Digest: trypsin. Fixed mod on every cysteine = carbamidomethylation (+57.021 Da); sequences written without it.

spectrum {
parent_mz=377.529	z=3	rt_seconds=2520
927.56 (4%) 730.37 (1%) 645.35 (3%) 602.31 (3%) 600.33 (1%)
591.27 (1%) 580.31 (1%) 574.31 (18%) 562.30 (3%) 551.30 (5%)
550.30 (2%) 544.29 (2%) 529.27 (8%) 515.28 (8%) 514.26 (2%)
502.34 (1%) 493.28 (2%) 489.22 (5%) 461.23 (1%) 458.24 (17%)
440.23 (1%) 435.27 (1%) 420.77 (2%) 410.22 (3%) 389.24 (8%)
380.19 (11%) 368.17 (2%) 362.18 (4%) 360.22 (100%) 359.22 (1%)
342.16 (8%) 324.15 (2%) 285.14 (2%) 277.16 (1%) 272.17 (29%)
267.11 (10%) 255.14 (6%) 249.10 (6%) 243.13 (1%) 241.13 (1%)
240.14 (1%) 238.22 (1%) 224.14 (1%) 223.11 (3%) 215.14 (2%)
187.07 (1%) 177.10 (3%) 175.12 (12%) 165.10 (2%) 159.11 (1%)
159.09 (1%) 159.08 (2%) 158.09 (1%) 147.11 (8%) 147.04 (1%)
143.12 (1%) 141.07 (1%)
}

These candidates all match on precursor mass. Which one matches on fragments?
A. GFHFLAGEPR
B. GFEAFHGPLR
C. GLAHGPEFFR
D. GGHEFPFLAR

GFHFLAGEPR, labeled A. The counts of b and y ions that match are 8 for A, 1 for B, 1 for C and 1 for D.

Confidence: 99%
Peak identities: 158.09 (y1-NH3), 175.12 (y1), 177.10 (a2), 255.14 (y2-NH3), 272.17 (y2), 324.15 (b3-H2O), 342.16 (b3), 440.23 (y4-H2O), 458.24 (y4), 461.23 (a4), 489.22 (b4), 529.27 (y5), 574.31 (a5), 602.31 (b5), 730.37 (b7)